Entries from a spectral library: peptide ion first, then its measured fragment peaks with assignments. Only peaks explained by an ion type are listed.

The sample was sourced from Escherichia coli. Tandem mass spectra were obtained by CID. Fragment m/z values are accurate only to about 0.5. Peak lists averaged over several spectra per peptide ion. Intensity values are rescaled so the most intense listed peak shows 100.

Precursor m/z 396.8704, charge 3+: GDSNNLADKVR
173.00 : 5 b(2),
274.30 : 3 y(2),
294.90 : 9 y(5)++,
356.20 : 6 b(4)-H2O,
357.10 : 2 b(4)-H2O 13C,
372.00 : 13 y(10)-H2O+++,
408.40 : 19 y(7)++,
465.50 : 13 y(8)++,
499.90 : 14 y(9)-H2O++,
508.90 : 100 y(9)++,
517.30 : 4 y(4),
588.30 : 2 y(5)
ID confidence: 99%

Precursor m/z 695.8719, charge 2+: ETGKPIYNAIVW
205.10 : 10 y(1),
304.10 : 37 y(2),
398.10 : 9 b(4)-H2O,
416.10 : 14 b(4),
544.30 : 54 b(10)++,
593.80 : 94 b(11)++,
608.30 : 7 b(6)-H2O,
626.30 : 9 b(6),
771.20 : 22 b(7)-H2O,
789.30 : 7 b(7),
956.30 : 8 b(9)-H2O,
974.30 : 15 b(9),
975.40 : 15 y(8),
1069.40 : 32 b(10)-H2O,
1087.40 : 100 b(10),
1088.50 : 46 b(10) 13C,
1168.50 : 33 b(11)-H2O,
1186.50 : 58 b(11),
1187.50 : 31 b(11) 13C
ID confidence: 99%

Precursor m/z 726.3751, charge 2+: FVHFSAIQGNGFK
366.20 : 6 b(3)-H2O,
384.20 : 15 b(3),
385.30 : 3 b(3) 13C,
503.20 : 3 a(4),
522.20 : 11 y(5),
531.20 : 8 b(4),
594.50 : 16 y(11)-H2O++,
603.50 : 100 y(11)++,
618.30 : 6 b(5),
633.30 : 6 y(6)-NH3,
650.30 : 9 y(6),
671.20 : 4 b(6)-H2O,
689.30 : 9 b(6),
690.40 : 4 b(6) 13C,
717.10 : 16 prec-H2O++,
763.30 : 10 y(7),
764.30 : 3 y(7) 13C,
802.30 : 9 b(7),
803.30 : 4 b(7) 13C,
834.30 : 11 y(8),
835.40 : 5 y(8) 13C,
904.50 : 3 y(9)-NH3,
921.30 : 37 y(9),
922.30 : 15 y(9) 13C,
930.30 : 8 b(8),
931.40 : 4 b(8) 13C,
1068.50 : 33 y(10),
1069.50 : 22 y(10) 13C,
1205.40 : 4 y(11)
ID confidence: 99%

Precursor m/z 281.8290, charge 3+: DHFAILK
130.60 : 4 y(2)++,
187.20 : 18 y(3)++,
222.80 : 6 y(4)++,
236.00 : 11 b(4)++,
242.20 : 4 y(2)-H2O,
260.20 : 100 y(2),
373.20 : 22 y(3),
374.30 : 4 y(3) 13C,
400.10 : 10 b(3),
401.20 : 2 b(3) 13C,
471.10 : 94 b(4),
472.20 : 15 b(4) 13C,
584.10 : 4 b(5)
ID confidence: 98%

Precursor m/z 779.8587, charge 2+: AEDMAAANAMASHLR
316.20 : 15 b(3),
425.30 : 19 y(3),
500.10 : 10 b(5)-H2O,
512.30 : 58 y(4),
513.40 : 18 y(4) 13C,
518.10 : 11 b(5),
583.40 : 57 y(5),
584.40 : 17 y(5) 13C,
589.20 : 16 b(6),
622.50 : 36 y(12)++,
660.30 : 14 b(7),
680.00 : 28 y(13)++,
714.30 : 61 y(6),
715.40 : 27 y(6) 13C,
735.50 : 17 y(14)-H2O++,
744.50 : 10 y(14)++,
845.40 : 12 b(9),
899.50 : 100 y(8),
900.50 : 43 y(8) 13C,
953.50 : 9 y(9)-NH3,
970.50 : 97 y(9),
971.50 : 43 y(9) 13C,
1024.60 : 12 y(10)-NH3,
1030.40 : 10 b(11)-NH3,
1041.50 : 75 y(10),
1042.60 : 46 y(10) 13C,
1047.40 : 11 b(11),
1112.50 : 29 y(11),
1113.70 : 19 y(11) 13C,
1384.70 : 10 b(14),
1385.60 : 10 b(14) 13C
ID confidence: 99%

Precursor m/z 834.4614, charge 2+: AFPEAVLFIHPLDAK
543.40 : 37 y(5),
544.50 : 14 y(5) 13C,
615.40 : 23 b(6),
616.40 : 9 b(6) 13C,
680.30 : 46 y(6),
681.40 : 16 y(6) 13C,
725.70 : 100 y(13)++ or b(13)++,
728.30 : 17 b(7),
793.40 : 26 y(7),
794.60 : 10 y(7) 13C,
875.50 : 23 b(8),
876.40 : 13 b(8) 13C,
1053.70 : 27 y(9),
1054.70 : 14 y(9) 13C,
1125.40 : 27 b(10),
1450.70 : 17 b(13)
ID confidence: 99%